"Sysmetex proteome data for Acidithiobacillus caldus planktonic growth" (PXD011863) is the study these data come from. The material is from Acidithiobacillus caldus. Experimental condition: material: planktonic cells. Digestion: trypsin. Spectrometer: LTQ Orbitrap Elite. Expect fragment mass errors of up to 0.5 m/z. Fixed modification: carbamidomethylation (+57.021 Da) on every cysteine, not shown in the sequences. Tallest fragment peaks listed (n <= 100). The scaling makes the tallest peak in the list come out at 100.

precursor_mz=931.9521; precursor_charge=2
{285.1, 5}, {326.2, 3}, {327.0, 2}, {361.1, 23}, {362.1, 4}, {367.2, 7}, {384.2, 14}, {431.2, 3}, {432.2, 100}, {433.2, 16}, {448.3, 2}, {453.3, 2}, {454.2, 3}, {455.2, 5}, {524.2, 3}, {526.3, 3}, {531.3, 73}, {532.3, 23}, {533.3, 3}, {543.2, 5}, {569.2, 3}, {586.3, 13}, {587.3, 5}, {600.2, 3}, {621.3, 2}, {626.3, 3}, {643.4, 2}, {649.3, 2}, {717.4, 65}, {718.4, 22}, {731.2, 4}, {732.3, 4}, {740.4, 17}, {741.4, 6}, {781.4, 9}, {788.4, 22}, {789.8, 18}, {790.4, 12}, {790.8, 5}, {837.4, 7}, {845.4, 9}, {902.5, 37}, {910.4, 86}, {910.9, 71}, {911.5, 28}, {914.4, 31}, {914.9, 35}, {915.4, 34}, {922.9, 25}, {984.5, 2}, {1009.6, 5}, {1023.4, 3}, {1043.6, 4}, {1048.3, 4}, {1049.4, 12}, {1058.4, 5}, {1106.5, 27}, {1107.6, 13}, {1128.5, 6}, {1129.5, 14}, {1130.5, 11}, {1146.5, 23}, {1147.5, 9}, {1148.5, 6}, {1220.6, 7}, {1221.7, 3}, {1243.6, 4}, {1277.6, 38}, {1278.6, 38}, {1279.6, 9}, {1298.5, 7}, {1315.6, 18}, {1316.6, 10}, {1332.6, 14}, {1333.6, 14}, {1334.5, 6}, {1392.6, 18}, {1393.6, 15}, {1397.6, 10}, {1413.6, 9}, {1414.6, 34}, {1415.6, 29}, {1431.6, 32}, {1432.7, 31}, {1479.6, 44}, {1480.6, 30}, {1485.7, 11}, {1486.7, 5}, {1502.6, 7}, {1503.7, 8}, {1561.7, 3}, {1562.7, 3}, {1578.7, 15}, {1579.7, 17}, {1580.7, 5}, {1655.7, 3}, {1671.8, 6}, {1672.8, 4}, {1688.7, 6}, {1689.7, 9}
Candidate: (carb)-KIVSDGNGM(ox)NAWVAWR (possible, 60%); else K(carb)IVSDGNGM(ox)NAWVAWR (unlikely, 30%)
Measured neutral mass: 1861.890 Da
Assigned peaks, assuming the first:
ion	m/z
y2	361.1
y3	432.2
y4	531.3
y5	717.4
y6	788.4
y7	902.5
y8	1049.4
y9	1106.5
y10	1220.6
y11	1277.6
y12	1392.6
y13	1479.6
y14	1578.7
y14++	789.8
b2	285.1
b3	384.2
b5	586.3
b6	643.4
b11	1146.5
b12	1332.6
b13	1431.6
b14	1502.6
b15	1688.7
y14-NH3	1561.7
b3-NH3	367.2
b4-H2O	453.3
b4-NH3	454.2
b5-NH3	569.2
b6-NH3	626.3
b7-NH3	740.4
b10-NH3	1058.4
b11-H2O	1128.5
b11-NH3	1129.5
b12-NH3	1315.6
b13-H2O	1413.6
b13-NH3	1414.6
b14-NH3	1485.7
b15-NH3	1671.8
precursor-H2O++	922.9
y2 iso1	362.1
y3 iso1	433.2
y4 iso1	532.3
b5 iso1	587.3
y5 iso1	718.4
b7-NH3 iso1	741.4
y9 iso1	1107.6
b11-NH3 iso1	1130.5
b11 iso1	1147.5
y10 iso1	1221.7
y11 iso1	1278.6
b12-NH3 iso1	1316.6
b12 iso1	1333.6
y12 iso1	1393.6
b13-NH3 iso1	1415.6
b13 iso1	1432.7
y13 iso1	1480.6
b14-NH3 iso1	1486.7
y14-NH3 iso1	1562.7
y14 iso1	1579.7
b15-NH3 iso1	1672.8